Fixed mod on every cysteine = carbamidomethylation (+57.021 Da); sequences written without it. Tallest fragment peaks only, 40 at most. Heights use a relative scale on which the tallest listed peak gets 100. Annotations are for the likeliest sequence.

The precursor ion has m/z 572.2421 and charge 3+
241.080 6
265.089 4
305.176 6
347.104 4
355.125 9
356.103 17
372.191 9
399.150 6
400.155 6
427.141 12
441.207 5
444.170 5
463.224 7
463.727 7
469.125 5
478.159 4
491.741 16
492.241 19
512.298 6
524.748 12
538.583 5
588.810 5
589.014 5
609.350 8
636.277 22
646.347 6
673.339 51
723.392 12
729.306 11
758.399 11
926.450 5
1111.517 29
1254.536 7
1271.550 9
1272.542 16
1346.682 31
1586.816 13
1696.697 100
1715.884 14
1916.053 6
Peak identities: y4 (512.298); y5 +P (609.350); y5^2 (305.176); y7 +GG (723.392); y9^2 +DS (463.224); y10^2 +G (491.741); y11 +Q(+0.98) (1111.517); y12 +C (1271.550); y12^2 (636.277); y14^2 +DA (729.306); b4 (444.170); y12-NH3 (1254.536); b2-NH3 (241.080); b3-H2O (355.125); DAC internal (347.104); y9^2 M+1 (463.727); y10^2 M+1 (492.241)
Likeliest peptide: QEDACQ(+0.98)GDSGGPHVTR 95%
Modifications: deamidation on Q6
Calculated monoisotopic mass: 1713.7013 Da
Precursor mass error: +1.9 ppm
Explained intensity: 35%
Taxon: Homo sapiens
Precursor neutral mass: 1713.704 Da
Residues the ladder does not order: Q1-E2, D3-A4, D8-S9, H13-R16

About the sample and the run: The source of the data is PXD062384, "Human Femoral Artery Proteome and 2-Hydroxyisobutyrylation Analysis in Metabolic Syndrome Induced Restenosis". Source organism: Homo sapiens. Peptides were generated by digestion with trypsin. Spectrometer: timsTOF Pro. The software merged each recognised isotope cluster into one peak at charge 1.